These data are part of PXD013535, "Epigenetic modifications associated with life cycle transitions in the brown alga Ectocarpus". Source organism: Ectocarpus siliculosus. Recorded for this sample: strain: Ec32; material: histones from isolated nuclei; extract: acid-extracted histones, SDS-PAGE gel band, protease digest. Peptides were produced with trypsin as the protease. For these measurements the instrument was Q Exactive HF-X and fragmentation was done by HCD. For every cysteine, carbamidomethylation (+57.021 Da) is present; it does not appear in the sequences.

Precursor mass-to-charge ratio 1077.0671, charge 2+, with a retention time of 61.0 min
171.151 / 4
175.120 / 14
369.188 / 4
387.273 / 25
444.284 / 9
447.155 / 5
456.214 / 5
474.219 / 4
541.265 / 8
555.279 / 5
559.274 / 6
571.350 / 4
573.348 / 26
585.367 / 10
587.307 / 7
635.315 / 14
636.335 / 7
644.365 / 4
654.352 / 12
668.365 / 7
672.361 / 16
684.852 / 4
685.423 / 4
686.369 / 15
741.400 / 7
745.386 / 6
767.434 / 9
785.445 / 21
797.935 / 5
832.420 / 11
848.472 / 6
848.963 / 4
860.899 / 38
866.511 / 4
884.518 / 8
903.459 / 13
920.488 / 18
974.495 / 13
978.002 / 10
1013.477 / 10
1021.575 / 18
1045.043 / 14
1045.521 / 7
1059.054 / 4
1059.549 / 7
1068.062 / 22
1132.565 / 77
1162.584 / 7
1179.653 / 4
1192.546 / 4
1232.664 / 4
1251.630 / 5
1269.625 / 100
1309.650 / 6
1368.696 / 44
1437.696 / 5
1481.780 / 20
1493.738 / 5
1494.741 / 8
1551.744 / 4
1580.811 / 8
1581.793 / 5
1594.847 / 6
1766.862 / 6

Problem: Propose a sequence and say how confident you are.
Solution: VVDGSTLLVHGTAASGDADVLR
Probability correct: 0.99
Alternative assignments: none found

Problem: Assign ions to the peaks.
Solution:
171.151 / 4 a(2)
175.120 / 14 y(1)
369.188 / 4 none
387.273 / 25 y(3)
444.284 / 9 none
447.155 / 5 none
456.214 / 5 none
474.219 / 4 none
541.265 / 8 b(6)-H2O
555.279 / 5 none
559.274 / 6 b(6)
571.350 / 4 none
573.348 / 26 none
585.367 / 10 none
587.307 / 7 none
635.315 / 14 y(13)²⁺
636.335 / 7 none
644.365 / 4 a(7)
654.352 / 12 b(7)-H2O
668.365 / 7 none
672.361 / 16 b(7)
684.852 / 4 y(14)²⁺
685.423 / 4 none
686.369 / 15 none
741.400 / 7 y(15)²⁺
745.386 / 6 y(7)
767.434 / 9 b(8)-H2O
785.445 / 21 b(8)
797.935 / 5 y(16)²⁺
832.420 / 11 y(8)
848.472 / 6 none
848.963 / 4 none
860.899 / 38 none
866.511 / 4 b(9)-H2O
884.518 / 8 b(9)
903.459 / 13 y(9)
920.488 / 18 y(19)²⁺
974.495 / 13 y(10)
978.002 / 10 y(20)²⁺
1013.477 / 10 none
1021.575 / 18 b(10)
1045.043 / 14 none
1045.521 / 7 none
1059.054 / 4 none
1059.549 / 7 none
1068.062 / 22 precursor-H2O²⁺
1132.565 / 77 y(12)
1162.584 / 7 none
1179.653 / 4 b(12)
1192.546 / 4 none
1232.664 / 4 b(13)-H2O
1251.630 / 5 none
1269.625 / 100 y(13)
1309.650 / 6 none
1368.696 / 44 y(14)
1437.696 / 5 none
1481.780 / 20 y(15)
1493.738 / 5 none
1494.741 / 8 none
1551.744 / 4 none
1580.811 / 8 b(17)
1581.793 / 5 none
1594.847 / 6 none
1766.862 / 6 b(19)

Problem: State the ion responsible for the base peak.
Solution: What appears at m/z 1269.625 is y(13), namely the last 13 residues (HGTAASGDADVLR), charge 1+.

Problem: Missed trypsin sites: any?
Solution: Missed cleavages: none.

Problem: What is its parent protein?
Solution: Mannuronan C-5-epimerase (MEP13, D7G8D9), residues 240 to 261.